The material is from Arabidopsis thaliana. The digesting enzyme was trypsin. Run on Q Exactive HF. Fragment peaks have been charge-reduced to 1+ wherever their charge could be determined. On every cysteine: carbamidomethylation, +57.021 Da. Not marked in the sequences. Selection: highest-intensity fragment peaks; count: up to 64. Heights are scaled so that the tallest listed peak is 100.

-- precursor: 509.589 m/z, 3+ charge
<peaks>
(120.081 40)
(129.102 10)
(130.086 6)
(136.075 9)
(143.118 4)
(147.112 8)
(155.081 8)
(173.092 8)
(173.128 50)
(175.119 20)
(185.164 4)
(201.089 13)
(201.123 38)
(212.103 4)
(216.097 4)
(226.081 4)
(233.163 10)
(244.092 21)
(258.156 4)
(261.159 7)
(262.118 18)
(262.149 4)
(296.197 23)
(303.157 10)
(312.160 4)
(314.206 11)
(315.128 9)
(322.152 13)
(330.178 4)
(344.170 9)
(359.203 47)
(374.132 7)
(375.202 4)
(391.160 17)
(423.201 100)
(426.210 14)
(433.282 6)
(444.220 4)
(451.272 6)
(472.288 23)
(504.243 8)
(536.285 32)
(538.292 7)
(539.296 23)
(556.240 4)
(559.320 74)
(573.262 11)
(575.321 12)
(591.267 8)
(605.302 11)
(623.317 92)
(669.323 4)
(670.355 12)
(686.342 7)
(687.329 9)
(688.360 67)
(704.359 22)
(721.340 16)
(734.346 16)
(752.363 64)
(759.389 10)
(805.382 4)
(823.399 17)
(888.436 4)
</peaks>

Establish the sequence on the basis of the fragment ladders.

Precursor (3+) at m/z 509.589: neutral mass 1525.745 Da.

The y ions, taken from the C-terminus, build up from water plus a proton (19.018):
y1 175.119: +156.101 = R
y2 322.152: +147.033 = M(+15.99)
y3 423.201: +101.049 = T
y4 536.285: +113.084 = L/I
y5 623.317: +87.032 = S
y6 752.363: +129.046 = E
y7 823.399: +71.036 = A
MH+ exceeds the last y ion by 703.35, corresponding to residues not identified by this step

The b ions, taken from the N-terminus, build up from a proton (1.007):
b2 201.123: +200.116 = a gap consistent with L/I + S, or T + V
b3 314.206: +113.083 = L/I
b5 575.321: +261.115 = a gap consistent with F + N
b6 704.359: +129.038 = E

Sequence with mass gaps: {200.116}L{261.115}EAESLTM[Oxidation]R. I and L are not distinguished.

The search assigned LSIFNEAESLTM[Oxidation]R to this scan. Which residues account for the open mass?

200.116 Da is LS, whose residues add up to 200.116.
261.115 Da is FN, whose residues add up to 261.111.
Calculated mass 1525.745 Da; observed 1525.745 Da.

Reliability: 99%
Peak labels: Imm-F 120.081, a2 173.128, y1 175.119, b2 201.123, y3^2+ 212.103, internal-NE-CO 216.097, internal-NE-H2O 226.081, internal-IF-CO 233.163, internal-NE 244.092, y2-CH4SO 258.156, internal-IF 261.159, internal-FN 262.118, b3-H2O 296.197, y5-H2O^2+ 303.157, y5^2+ 312.160, b3 314.206, internal-NEA 315.128, y2 322.152, y3-CH4SO 359.203, internal-IFN 375.202, internal-FNE 391.160, y3 423.201, y4-CH4SO 472.288, internal-IFNE 504.243, y4 536.285, y5-CH4SO 559.320, b5 575.321, y5-H2O 605.302, y5 623.317, b6-H2O 686.342, b6-NH3 687.329, y6-CH4SO 688.360, b6 704.359, y6-H2O 734.346, y6 752.363, y7-H2O 805.382, y7 823.399, y8-CH4SO 888.436